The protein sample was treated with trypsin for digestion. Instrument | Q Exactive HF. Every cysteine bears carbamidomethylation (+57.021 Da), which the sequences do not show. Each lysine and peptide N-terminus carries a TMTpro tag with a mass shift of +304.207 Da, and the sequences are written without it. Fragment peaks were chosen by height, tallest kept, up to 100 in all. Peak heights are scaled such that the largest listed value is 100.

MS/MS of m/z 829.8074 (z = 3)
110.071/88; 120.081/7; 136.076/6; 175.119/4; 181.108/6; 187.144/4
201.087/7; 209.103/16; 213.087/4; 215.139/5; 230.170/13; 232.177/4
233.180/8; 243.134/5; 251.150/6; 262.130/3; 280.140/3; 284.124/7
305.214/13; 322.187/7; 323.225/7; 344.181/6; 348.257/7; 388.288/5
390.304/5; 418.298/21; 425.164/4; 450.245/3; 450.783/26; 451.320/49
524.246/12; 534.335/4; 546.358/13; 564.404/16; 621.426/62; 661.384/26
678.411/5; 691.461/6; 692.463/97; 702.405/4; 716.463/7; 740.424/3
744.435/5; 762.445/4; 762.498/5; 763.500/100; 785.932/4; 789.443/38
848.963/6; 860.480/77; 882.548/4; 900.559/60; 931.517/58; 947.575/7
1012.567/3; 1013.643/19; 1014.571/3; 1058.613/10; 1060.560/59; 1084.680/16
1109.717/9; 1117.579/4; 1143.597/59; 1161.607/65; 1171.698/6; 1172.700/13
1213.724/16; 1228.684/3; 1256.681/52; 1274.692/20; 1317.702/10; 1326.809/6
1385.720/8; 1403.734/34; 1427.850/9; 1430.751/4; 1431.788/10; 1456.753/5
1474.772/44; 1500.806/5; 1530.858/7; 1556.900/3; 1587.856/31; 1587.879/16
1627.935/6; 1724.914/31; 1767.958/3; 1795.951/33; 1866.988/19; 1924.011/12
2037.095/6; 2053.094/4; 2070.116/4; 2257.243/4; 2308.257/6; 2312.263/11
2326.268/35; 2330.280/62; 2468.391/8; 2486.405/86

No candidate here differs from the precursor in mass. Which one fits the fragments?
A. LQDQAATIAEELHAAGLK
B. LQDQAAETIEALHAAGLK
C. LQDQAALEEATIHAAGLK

B, that is, LQDQAAETIEALHAAGLK.

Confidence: 99%
Assignments: y1 = 451.320; y2 = 564.404; y3 = 621.426; y4 = 692.463; y5 = 763.500; y6 = 900.559; y6^2 = 450.783; y7 = 1013.643; y8 = 1084.680; y9 = 1213.724; y10 = 1326.809; y11 = 1427.850; y12 = 1556.900; y13 = 1627.935; y17 = 2070.116; b1 = 418.298; b2 = 546.358; b3 = 661.384; b4 = 789.443; b5 = 860.480; b6 = 931.517; b7 = 1060.560; b8 = 1161.607; b9 = 1274.692; b10 = 1403.734; b11 = 1474.772; b12 = 1587.856; b13 = 1724.914; b14 = 1795.951; b15 = 1866.988; b16 = 1924.011; b17 = 2037.095; y8-NH3^2 = 534.335; y17-NH3 = 2053.094; b8-H2O = 1143.597; b9-H2O = 1256.681; b10-H2O = 1385.720; b11-H2O = 1456.753; a1 = 390.304; a14 = 1767.958; int HA-CO = 181.108; int TI-CO = 187.144; int AE = 201.087; int HA = 209.103; int TI = 215.139; int IE = 243.134; int LH = 251.150; int HAA = 280.140; int ALH = 322.187; int ETI = 344.181; H immonium = 110.071; intact tag = 305.214